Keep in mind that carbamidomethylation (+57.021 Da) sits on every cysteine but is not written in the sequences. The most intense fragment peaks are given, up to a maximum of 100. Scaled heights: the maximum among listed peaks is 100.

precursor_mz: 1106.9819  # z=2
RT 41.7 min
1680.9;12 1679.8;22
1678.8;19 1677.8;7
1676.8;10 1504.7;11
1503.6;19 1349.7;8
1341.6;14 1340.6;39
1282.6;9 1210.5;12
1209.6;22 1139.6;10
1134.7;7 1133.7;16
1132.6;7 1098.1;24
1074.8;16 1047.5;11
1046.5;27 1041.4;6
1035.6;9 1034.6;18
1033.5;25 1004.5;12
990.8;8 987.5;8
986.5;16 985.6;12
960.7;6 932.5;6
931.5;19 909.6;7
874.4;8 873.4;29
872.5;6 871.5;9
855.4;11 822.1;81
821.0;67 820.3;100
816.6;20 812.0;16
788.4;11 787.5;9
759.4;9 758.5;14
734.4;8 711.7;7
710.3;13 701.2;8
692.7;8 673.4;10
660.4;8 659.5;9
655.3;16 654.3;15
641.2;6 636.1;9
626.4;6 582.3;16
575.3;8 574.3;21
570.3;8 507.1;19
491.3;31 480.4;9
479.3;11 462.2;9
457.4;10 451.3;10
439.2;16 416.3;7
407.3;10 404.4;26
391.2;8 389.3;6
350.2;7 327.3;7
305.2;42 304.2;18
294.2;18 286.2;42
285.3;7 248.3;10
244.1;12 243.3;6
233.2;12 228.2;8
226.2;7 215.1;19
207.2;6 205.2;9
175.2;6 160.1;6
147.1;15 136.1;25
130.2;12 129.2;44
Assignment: MTAYDKYMYDNYYSVGTK (prob. 0.99)
Formula: C100H141N21O32S2 | Error: -0.0 ppm | Share of listed intensity explained: 42% | Protein: GldK (pkn1_2, A0A1G5KD68) | Precursor neutral mass: 2211.949 Da
What each peak is: 129.2 y1-H2O, 136.1 Y immonium, 147.1 y1, 205.2 a2, 215.1 b2-H2O, 233.2 b2, 248.3 y2, 286.2 b3-H2O, 304.2 b3, 305.2 y3, 404.4 y4, 439.2 a4, 491.3 y5, 582.3 b5, 654.3 y6, 710.3 b6, 816.6 y13(2+), 855.4 b7-H2O, 873.4 b7, 874.4 b7 13C, 931.5 y8, 932.5 y8 13C, 1004.5 b8, 1041.4 y17(2+), 1046.5 y9, 1047.5 y9 13C, 1098.1 prec-H2O(2+), 1209.6 y10, 1210.5 y10 13C, 1282.6 b10, 1340.6 y11, 1341.6 y11 13C, 1503.6 y12, 1504.7 y12 13C

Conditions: Sample organism: Flavobacterium sp. 316. Experimental condition: strain: DSM2064 (UW101); treatment: phosphate deplete; dose: 50 µM KH2PO4; medium: Minimal A medium with glucose. The enzyme used for digestion was trypsin. Acquisition was done on Orbitrap Fusion ETD. Fragment tolerance: 0.5 m/z.